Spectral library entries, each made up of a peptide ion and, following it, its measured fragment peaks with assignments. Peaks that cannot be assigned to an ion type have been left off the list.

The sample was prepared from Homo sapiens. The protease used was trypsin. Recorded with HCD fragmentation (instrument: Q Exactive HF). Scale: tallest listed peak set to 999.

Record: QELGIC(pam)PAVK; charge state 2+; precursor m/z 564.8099
84.045  165 immonium E-H2O
84.081  297 immonium K-NH3
86.097  999 immonium L/I
101.071  115 a1
102.055  106 immonium E
129.102  459 y1-H2O
130.086  159 y1-NH3
147.113  240 y1
230.113  76 a2
240.097  78 b2-H2O
246.182  66 y2
258.109  90 b2
343.145  51 internal C(pam)PA
354.167  71 b3-NH3
411.189  69 b4-NH3
414.271  203 y4
523.288  44 b5-H2O
555.804  262 p-H2O++
588.316  213 y5
701.398  45 y6
758.424  236 y7
871.511  127 y8
Confidence: confident